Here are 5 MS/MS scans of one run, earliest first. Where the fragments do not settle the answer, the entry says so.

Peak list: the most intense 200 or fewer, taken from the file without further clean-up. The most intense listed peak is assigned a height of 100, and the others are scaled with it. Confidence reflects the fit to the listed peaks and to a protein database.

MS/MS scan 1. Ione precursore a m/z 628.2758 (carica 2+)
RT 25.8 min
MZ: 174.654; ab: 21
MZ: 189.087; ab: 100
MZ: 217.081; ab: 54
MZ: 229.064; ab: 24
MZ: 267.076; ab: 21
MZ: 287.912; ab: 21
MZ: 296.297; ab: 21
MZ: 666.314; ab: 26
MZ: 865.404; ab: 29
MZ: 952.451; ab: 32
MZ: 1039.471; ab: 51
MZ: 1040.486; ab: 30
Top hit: SESSAQW[Oxidation]STEK (outside chance, 35%) / none of these (favoured, 65%)
Ions assigned: 666.31: y(5), 865.40: y(7) +AQ, 952.45: y(8) +S, 1039.47: y(9) +S, 217.08: b(2) +SE, 189.09: a(2)

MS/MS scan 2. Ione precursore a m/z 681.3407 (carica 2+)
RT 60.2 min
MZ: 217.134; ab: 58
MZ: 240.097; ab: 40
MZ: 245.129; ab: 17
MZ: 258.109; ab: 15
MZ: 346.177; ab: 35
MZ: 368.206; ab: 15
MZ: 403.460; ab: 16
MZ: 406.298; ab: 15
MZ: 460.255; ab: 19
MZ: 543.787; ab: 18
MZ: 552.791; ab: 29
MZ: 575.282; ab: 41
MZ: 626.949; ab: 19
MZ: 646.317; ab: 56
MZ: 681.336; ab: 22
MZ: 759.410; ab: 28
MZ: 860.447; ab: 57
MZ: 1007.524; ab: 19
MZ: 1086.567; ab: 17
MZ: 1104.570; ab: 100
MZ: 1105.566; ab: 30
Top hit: EQPFTLAN[Deamidated]GQQK (secure, 98%)
Precursor error: +3.3 ppm; Bonds covered: 7 of 11; Order not shown by the fragments: E1-Q2, G9-K12
Ions assigned: 460.26: y(4), 575.28: y(5) +N[Deamidated], 646.32: y(6) +A, 759.41: y(7) +L, 860.45: y(8) +T, 1007.52: y(9) +F, 1104.57: y(10) +P, 552.79: y(10)²⁺, 258.11: b(2) +EQ, 1086.57: y(10)-H2O, 543.79: y(10)-H2O²⁺, 240.10: b(2)-H2O, 217.13: internal PF-CO, 245.13: internal PF, 346.18: internal PFT, 1105.57: y(10) M+1

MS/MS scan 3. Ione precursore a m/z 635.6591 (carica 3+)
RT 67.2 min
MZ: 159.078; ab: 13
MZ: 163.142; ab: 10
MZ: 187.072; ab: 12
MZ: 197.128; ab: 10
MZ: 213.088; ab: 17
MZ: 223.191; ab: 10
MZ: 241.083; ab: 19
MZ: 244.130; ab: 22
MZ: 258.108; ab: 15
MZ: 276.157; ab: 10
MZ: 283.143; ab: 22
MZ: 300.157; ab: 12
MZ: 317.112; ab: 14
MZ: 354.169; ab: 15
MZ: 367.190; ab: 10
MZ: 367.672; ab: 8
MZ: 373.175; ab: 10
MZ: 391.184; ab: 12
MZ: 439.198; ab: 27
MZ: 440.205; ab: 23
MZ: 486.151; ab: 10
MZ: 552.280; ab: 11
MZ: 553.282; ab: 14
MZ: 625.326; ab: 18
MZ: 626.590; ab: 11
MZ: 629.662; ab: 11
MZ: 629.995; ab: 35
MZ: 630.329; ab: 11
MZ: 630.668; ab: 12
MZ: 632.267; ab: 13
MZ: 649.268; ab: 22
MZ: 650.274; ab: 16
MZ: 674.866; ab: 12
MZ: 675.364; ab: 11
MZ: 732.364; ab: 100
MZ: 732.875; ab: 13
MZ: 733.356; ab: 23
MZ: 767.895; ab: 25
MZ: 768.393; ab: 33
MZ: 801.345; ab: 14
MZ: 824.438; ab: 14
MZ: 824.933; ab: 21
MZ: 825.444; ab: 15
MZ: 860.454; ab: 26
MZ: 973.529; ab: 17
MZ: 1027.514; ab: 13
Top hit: QELADVM[Dioxidation]LIKPETSGNK (uncertain, 40%) / none of these (uncertain, 60%)
Ions assigned: 732.36: y(7), 860.45: y(8) +K, 973.53: y(9) +I, 625.33: y(11)²⁺ +M[Dioxidation]L, 674.87: y(12)²⁺ +V, 767.90: y(14)²⁺ +AD, 824.44: y(15)²⁺ +L, 258.11: b(2) +QE, 244.13: y(2)-NH3, 241.08: b(2)-NH3, 354.17: b(3)-NH3, 801.35: b(7)-H2O, 1027.51: b(9)-H2O, 629.66: parent-H2O³⁺, 630.00: parent-NH3³⁺, 159.08: internal AD-CO, 187.07: internal AD, 300.16: internal LAD, 630.33: parent-NH3³⁺ M+1, 630.67: parent-NH3³⁺ M+2, 675.36: y(12)²⁺ M+1, 768.39: y(14)²⁺ M+1, 824.93: y(15)²⁺ M+1

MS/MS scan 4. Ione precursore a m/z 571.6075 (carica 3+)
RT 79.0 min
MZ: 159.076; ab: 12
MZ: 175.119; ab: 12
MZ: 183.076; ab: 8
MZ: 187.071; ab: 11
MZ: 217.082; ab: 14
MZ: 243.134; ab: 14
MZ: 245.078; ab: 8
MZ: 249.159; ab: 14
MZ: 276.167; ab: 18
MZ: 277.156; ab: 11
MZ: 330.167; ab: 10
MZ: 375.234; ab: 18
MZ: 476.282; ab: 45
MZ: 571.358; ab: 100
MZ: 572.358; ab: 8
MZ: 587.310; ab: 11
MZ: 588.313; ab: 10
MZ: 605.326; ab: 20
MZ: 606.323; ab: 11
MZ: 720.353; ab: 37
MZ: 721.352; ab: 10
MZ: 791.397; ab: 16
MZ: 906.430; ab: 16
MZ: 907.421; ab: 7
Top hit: YLSEIEADADETVTR with an M+1 precursor (secure, 99%)
Bonds covered: 9 of 14; Order not shown by the fragments: Y1-L2, S3-A7
Ions assigned: 175.12: y(1) +R, 276.17: y(2) +T, 375.23: y(3) +V, 476.28: y(4) +T, 605.33: y(5) +E, 720.35: y(6) +D, 791.40: y(7) +A, 906.43: y(8) +D, 277.16: b(2) +YL, 587.31: y(5)-H2O, 249.16: a(2), 159.08: internal AD-CO, 187.07: internal AD, 217.08: internal SE, 243.13: internal EI, 245.08: internal DE, 330.17: internal LSE, 588.31: y(5)-H2O M+1, 721.35: y(6) M+1

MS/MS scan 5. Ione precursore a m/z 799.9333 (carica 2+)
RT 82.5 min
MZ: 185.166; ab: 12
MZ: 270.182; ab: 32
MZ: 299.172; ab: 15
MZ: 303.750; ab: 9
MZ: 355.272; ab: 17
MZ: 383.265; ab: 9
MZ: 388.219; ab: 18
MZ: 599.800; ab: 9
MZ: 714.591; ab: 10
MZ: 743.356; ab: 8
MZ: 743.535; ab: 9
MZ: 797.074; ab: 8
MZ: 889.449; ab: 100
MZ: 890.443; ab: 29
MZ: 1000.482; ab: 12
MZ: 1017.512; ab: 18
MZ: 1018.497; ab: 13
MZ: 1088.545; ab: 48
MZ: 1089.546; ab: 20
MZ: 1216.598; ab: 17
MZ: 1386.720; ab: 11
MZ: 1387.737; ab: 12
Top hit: LVGLQAQPSCTISGPK (probable, 90%)
Precursor error: +1.4 ppm; Bonds covered: 7 of 15; Order not shown by the fragments: L1-V2, P8-I12, S13-K16
Ions assigned: 388.22: y(4), 889.45: y(9), 1017.51: y(10) +Q, 1088.55: y(11) +A, 1216.60: y(12) +Q, 1386.72: y(14) +GL, 270.18: b(3) +LVG, 383.27: b(4) +L, 1000.48: y(10)-NH3, 599.80: y(12)-H2O²⁺, 185.17: a(2), 355.27: a(4), 299.17: internal GLQ, 1089.55: y(11) M+1

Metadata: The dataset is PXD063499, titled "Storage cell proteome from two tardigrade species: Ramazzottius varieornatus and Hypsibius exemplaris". Species in the dataset: Ramazzottius varieornatus and Hypsibius exemplaris. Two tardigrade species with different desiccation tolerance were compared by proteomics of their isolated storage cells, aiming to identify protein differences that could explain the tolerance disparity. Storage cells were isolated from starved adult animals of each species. Recorded for this sample: material: storage cells; treatment: starved 48 h. Enzyme: trypsin. Spectra from Orbitrap Exploris 480, fragmentation method HCD.